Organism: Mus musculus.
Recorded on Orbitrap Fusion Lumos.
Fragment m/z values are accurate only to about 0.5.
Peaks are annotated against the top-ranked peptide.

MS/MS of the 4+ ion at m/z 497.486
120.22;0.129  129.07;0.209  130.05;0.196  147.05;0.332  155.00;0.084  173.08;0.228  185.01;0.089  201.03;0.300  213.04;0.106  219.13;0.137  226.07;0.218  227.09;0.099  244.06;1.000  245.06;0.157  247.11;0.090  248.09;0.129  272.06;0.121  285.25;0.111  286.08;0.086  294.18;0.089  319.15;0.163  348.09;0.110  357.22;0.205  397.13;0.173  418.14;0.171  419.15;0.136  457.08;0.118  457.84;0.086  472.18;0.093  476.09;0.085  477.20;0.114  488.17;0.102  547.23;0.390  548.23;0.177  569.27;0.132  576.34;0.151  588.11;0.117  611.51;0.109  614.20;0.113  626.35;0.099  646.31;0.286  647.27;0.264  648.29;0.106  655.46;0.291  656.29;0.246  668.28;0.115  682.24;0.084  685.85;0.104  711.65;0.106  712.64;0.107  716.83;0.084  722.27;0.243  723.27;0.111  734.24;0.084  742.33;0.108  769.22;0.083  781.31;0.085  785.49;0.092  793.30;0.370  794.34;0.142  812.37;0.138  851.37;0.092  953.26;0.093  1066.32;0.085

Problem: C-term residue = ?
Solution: That is lysine (K).

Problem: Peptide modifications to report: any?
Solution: Yes, list acetylation on the N-terminus, oxidation on M6, carbamidomethylation on C9 and phosphorylation on S14.

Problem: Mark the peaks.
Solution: y2 = 244.06; y7 = 793.30; y1 = 147.05; b10++ = 655.46; y2-H2O = 226.07; y1-H2O = 129.07; y7 iso1 = 794.34; y8++ = 477.20; y8 = 953.26; y14++ = 851.37; y9 = 1066.32

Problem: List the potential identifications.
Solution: [Acetyl]-DKYVLM[Oxidation]LLC[Carbamidomethyl]DAVPS[Phospho]PK
Posterior probability: 98%

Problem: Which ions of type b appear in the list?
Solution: b10.

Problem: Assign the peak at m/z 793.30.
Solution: m/z: 793.30 | Ion: y7 | Description: the last 7 residues (DAVPSPK), charge 1+

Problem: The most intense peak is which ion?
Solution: The ion at m/z 244.06 is y2, corresponding to the last 2 residues (PK), charge 1+.